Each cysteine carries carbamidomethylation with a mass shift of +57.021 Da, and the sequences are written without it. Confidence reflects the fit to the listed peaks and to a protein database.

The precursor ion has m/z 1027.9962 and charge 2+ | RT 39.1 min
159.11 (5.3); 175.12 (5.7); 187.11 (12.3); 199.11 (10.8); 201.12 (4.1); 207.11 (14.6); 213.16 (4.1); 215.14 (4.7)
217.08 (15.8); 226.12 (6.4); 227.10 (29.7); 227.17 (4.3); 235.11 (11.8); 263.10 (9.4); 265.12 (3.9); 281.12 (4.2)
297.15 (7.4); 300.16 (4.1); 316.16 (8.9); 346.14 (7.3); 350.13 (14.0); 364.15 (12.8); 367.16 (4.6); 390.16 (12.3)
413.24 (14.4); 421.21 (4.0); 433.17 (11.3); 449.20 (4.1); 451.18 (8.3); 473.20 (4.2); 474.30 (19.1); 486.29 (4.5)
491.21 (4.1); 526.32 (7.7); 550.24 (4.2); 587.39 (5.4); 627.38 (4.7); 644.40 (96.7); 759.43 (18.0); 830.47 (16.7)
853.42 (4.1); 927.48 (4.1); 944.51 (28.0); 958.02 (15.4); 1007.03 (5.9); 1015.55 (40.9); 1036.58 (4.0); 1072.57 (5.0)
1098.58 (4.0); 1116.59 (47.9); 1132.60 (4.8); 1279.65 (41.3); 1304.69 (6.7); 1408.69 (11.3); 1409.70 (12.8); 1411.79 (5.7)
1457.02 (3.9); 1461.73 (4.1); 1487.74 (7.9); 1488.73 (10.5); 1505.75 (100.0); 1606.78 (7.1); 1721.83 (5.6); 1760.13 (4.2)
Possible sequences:
1. VSFDTPEYTANADGIGTLR[Dimethyl]: low, 40%
Observed mass: 2053.978 Da
Identified fragments: 159.11 = a2; 187.11 = b2; 199.11 = int TP; 207.11 = int SF-CO; 215.14 = int TL; 217.08 = int DT; 227.10 = int PE; 235.11 = int SF; 263.10 = int FD; 265.12 = int YT; 316.16 = b3-H2O; 346.14 = int FDT-H2O; 350.13 = int SFD; 364.15 = int FDT; 390.16 = int PEY; 449.20 = b4; 451.18 = int SFDT; 474.30 = y4; 491.21 = int TPEY; 550.24 = b5; 587.39 = y5; 627.38 = y6-NH3; 644.40 = y6; 759.43 = y7; 830.47 = y8; 927.48 = y9-NH3; 944.51 = y9; 1015.55 = y10; 1098.58 = y11-H2O; 1116.59 = y11; 1279.65 = y12; 1408.69 = y13; 1409.70 = y13 13C; 1487.74 = y14-H2O; 1488.73 = y14-NH3; 1505.75 = y14; 1606.78 = y15; 1721.83 = y16

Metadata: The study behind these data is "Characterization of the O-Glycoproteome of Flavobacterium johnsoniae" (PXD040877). Sample species: Flavobacterium johnsoniae UW101. Sample details: strain: UW101; material: soluble fraction; extract: SDS-PAGE gel bands, trypsin digest. Enzyme: trypsin. For these measurements the instrument was Orbitrap Fusion Lumos.